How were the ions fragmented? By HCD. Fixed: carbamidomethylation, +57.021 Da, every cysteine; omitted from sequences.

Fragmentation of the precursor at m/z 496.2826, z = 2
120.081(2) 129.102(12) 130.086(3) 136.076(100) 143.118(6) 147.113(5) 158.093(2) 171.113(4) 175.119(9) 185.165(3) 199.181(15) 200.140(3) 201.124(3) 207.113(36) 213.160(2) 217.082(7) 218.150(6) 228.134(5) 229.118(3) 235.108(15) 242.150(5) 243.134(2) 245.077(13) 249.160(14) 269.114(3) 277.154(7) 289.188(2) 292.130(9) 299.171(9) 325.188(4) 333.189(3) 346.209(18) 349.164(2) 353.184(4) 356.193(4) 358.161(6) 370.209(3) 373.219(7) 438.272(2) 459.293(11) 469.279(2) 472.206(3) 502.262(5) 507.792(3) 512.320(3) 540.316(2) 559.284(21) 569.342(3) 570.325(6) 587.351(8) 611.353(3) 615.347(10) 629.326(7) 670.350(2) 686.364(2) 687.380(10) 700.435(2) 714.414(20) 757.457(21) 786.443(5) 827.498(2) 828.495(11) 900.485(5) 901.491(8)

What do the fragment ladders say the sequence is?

The neutral mass is 990.551 Da for the 2+ precursor at m/z 496.2826.

y series (read from the C-terminus; start 19.018, water plus a proton):
y1 147.113: +128.095 = K
y2 218.150: +71.037 = A
y3 289.188: +71.038 = A
y4 346.209: +57.021 = G
y5 459.293: +113.084 = L/I
y6 587.351: +128.058 = Q
y7 700.435: +113.084 = L/I
y8 757.457: +57.022 = G
y9 828.495: +71.038 = A
From the last y ion to the intact peptide (MH+): 163.06 = Y

b fragments, read from the N-terminus, starting with one proton (1.007):
b2 235.108: +234.101 = perhaps A + Y, or F + S, or H + P (order unknown)
b3 292.130: +57.022 = G

The assignment is YAGLQLGAAK, and calculation gives its mass as 990.550 Da. These steps cannot tell L from I.

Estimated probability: 0.99
Interpreted peaks: 129.10 -> y1-H2O, 130.09 -> y1-NH3, 136.08 -> imm. Y, 143.12 -> int. GL-CO, 147.11 -> y1, 171.11 -> int. GL, 200.14 -> y2-H2O, 201.12 -> y2-NH3, 207.11 -> a2, 218.15 -> y2, 235.11 -> b2, 242.15 -> int. LQ, 289.19 -> y3, 292.13 -> b3, 299.17 -> int. GLQ, 346.21 -> y4, 370.21 -> int. AGLQ, 459.29 -> y5, 570.33 -> y6-NH3, 587.35 -> y6, 629.33 -> b6-NH3, 700.44 -> y7, 757.46 -> y8, 828.50 -> y9